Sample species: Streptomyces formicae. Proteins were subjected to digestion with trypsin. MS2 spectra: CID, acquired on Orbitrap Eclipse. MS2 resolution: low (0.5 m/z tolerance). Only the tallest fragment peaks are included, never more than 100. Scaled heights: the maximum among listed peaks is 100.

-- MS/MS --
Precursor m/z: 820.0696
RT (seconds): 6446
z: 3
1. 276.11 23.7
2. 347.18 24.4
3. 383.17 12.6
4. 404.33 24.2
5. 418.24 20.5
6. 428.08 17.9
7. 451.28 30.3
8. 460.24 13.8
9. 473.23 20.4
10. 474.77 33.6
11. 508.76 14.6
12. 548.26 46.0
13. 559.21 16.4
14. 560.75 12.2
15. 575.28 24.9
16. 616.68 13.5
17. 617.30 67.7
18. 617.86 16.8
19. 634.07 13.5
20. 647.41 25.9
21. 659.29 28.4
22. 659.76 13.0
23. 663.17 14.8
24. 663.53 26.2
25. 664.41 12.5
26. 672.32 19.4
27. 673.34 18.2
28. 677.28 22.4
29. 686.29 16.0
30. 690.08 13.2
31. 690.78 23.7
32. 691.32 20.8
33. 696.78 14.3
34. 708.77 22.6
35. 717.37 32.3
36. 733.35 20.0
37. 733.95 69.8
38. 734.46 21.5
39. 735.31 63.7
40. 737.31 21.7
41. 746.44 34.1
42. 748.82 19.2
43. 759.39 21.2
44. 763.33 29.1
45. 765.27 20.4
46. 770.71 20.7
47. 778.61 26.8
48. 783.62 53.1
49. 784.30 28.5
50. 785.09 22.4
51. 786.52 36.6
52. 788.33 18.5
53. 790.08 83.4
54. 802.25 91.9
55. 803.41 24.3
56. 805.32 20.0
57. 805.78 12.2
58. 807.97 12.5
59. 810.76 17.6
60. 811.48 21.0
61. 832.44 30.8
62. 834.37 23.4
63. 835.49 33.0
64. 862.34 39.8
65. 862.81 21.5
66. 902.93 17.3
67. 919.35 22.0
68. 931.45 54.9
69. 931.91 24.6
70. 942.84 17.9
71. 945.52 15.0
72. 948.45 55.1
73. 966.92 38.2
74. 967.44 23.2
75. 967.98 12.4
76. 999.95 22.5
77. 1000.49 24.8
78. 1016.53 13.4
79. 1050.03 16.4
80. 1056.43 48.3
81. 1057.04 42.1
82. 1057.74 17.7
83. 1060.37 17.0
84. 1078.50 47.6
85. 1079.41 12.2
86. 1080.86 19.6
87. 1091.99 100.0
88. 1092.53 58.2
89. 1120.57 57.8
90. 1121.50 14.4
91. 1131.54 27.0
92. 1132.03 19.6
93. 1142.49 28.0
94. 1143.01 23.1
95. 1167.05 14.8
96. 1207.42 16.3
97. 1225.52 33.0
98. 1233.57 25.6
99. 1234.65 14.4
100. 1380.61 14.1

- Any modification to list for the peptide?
  Yes. On the peptide: a TMTpro tag on the N-terminus and carbamidomethylation on C15.

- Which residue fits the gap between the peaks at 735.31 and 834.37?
  That is a gap of 99.06, so it matches valine (V) (residue mass 99.07).

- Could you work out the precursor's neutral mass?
  Applying (m/z − 1.00728) × 3 yields 2457.187 Da.

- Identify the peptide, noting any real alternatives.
  (+304.21)-VMGADGIGDLFDEVC(+57.02)DLATR
Chance of being right: 0.99

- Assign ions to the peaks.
  276.11: y2
347.18: y3
404.33: b1
460.24: y4
575.28: y5
617.30: b10^2+
690.78: b11^2+
735.31: y6
748.82: b12^2+
834.37: y7
835.49: b6
862.34: b14^2+
948.45: b7
999.95: b16^2+
1056.43: b17^2+
1078.50: y9
1079.41: y9 13C
1091.99: b18^2+
1120.57: b9
1121.50: b9 13C
1142.49: b19^2+
1225.52: y10
1233.57: b10
1234.65: b10 13C
1380.61: b11

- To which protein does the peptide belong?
  Desferrioxamine E biosynthesis protein DesA, Siderophore biosynthesis L-2,4-diaminobutyrate decarboxylase (KY5_2921, A0A291Q8B0), residues 357 to 376.

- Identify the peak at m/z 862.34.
  At m/z 862.34: b14^2+, corresponding to the first 14 residues (VMGADGIGDLFDEV), charge 2+.

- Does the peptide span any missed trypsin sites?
  None present.

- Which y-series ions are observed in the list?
  y2, y3, y4, y5, y6, y7, y9 and y10.